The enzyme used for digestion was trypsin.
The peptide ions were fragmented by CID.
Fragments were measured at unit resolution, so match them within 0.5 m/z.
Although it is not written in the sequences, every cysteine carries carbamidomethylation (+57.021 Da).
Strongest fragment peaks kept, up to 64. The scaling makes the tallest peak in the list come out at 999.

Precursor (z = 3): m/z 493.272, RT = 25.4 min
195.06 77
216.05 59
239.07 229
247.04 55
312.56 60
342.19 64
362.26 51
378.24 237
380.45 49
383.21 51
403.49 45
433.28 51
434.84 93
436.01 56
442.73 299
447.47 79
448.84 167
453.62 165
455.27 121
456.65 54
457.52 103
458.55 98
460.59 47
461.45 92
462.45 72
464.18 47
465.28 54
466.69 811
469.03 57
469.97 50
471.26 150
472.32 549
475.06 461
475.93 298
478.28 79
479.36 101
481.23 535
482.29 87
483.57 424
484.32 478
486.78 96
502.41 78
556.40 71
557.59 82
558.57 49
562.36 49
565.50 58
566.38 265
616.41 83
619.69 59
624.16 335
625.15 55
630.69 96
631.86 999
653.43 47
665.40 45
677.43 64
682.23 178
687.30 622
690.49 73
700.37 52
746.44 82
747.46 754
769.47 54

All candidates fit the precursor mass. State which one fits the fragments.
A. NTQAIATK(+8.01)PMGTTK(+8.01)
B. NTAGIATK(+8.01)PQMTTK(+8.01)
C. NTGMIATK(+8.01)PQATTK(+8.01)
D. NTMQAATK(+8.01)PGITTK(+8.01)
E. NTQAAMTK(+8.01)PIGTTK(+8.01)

Option D.

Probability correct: 99%
Labelled peaks:
216.05	b2
239.07	y2-17
378.24	y11(3+)
466.69	y9(2+)
475.06	b4
502.41	y10(2+)
566.38	y11(2+)
624.16	y6
625.15	y6 M+1
631.86	y12(2+)
682.23	y13(2+)